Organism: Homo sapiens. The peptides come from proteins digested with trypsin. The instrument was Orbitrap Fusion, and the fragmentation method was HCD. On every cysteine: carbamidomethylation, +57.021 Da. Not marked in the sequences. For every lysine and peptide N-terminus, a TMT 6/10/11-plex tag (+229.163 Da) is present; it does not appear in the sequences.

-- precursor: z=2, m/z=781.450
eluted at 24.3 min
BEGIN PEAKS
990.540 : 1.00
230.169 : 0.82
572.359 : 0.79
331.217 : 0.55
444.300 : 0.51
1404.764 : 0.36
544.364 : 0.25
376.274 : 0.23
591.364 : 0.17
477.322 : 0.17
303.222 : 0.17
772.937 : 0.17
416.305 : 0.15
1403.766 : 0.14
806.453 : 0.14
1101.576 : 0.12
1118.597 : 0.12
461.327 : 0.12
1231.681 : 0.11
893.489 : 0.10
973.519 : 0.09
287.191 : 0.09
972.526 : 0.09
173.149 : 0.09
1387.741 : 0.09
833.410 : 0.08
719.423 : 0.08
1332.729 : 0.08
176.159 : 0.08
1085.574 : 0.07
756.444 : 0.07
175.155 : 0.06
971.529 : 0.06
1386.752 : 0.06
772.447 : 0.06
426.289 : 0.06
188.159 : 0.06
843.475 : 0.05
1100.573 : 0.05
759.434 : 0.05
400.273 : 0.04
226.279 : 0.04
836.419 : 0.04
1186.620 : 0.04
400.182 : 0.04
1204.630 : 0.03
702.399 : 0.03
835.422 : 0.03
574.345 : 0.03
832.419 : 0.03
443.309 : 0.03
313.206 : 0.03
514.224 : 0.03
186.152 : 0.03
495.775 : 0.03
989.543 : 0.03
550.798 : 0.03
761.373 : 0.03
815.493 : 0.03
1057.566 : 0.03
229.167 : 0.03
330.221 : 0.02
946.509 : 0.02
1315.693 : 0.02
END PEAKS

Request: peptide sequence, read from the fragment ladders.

Given a precursor m/z of 781.450 and a charge of 2+, the neutral mass equals 1560.885 Da.

For the y series, read from the C-terminus and start from water plus a proton (19.018):
y1 376.274: +357.256 = K(+229.16)
y2 477.322: +101.048 = T
y3 591.364: +114.042 = N
y4 719.423: +128.059 = Q
y5 806.453: +87.030 = S
y6 893.489: +87.036 = S
y7 990.540: +97.051 = P
y8 1118.597: +128.057 = Q
y9 1231.681: +113.084 = L/I
Interval from the last y ion to the full peptide (MH+): 330.21 = T with the terminal +229.16

The b ions, taken from the N-terminus, build up from a proton (1.007):
b1 331.217: +330.210 = T with the terminal +229.16
b2 444.300: +113.083 = L/I
b3 572.359: +128.059 = Q
b5 756.444: +184.085 = a gap that could be P + S
b6 843.475: +87.031 = S
b7 971.529: +128.054 = Q
b8 1085.574: +114.045 = N
b9 1186.620: +101.046 = T
From the end of the b ladder to the whole peptide (MH+, less water): 357.26 = K(+229.16)

The matched peptide reads TLQPSSQNTK and has a calculated mass of 1560.888 Da. The steps do not tell L from I, so the letters chosen there are not shown by the ladders.

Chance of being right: 0.99
Fragment matches: [(230.169, "cleaved tag"), (303.222, "a1"), (331.217, "b1"), (376.274, "y1"), (400.182, "internal QPSS"), (416.305, "a2"), (426.289, "b2-H2O"), (444.300, "b2"), (477.322, "y2"), (495.775, "y7++"), (514.224, "internal PSSQN"), (544.364, "a3"), (550.798, "y8-H2O++"), (572.359, "b3"), (591.364, "y3"), (702.399, "y4-NH3"), (719.423, "y4"), (756.444, "b5"), (772.447, "parent-H2O++"), (772.937, "parent-NH3++"), (806.453, "y5"), (843.475, "b6"), (893.489, "y6"), (971.529, "b7"), (972.526, "y7-H2O"), (973.519, "y7-NH3"), (990.540, "y7"), (1085.574, "b8"), (1101.576, "y8-NH3"), (1118.597, "y8"), (1186.620, "b9"), (1231.681, "y9")]